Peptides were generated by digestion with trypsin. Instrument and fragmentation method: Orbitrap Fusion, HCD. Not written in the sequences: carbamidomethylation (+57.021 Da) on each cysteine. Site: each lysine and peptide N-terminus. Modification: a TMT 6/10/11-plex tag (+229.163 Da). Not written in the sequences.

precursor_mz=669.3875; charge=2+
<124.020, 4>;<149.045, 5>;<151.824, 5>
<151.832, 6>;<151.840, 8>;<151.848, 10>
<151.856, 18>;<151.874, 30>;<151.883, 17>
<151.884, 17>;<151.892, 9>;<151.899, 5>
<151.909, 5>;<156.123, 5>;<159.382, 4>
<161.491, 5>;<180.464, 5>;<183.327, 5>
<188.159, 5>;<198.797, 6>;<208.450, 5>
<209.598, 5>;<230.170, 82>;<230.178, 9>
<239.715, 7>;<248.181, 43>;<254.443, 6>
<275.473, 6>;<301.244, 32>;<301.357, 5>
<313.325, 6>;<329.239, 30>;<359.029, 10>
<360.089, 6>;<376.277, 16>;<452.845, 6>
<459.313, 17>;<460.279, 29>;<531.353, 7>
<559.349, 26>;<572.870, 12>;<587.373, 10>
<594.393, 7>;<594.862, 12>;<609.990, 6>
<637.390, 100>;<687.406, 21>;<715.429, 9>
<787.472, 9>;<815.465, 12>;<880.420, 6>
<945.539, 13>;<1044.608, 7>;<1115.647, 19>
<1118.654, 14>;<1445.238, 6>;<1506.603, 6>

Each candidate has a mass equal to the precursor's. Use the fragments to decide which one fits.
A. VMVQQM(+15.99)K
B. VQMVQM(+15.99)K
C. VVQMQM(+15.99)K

Candidate A. Matching the b and y ions to the spectrum gives 6 for A, 4 for B and 4 for C.

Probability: 99%
Identified fragments: y1 +K at 376.277, b1 +V at 329.239, b2 +M at 460.279, b3 +V at 559.349, b4 +Q at 687.406, b5 +Q at 815.465, y2-CH4SO at 459.313, y3-CH4SO at 587.373, y4-CH4SO at 715.429, y6-CH4SO at 945.539, a1 at 301.244, a3 at 531.353, a5 at 787.472, prec-CH4SO²⁺ at 637.390, tag ion at 230.170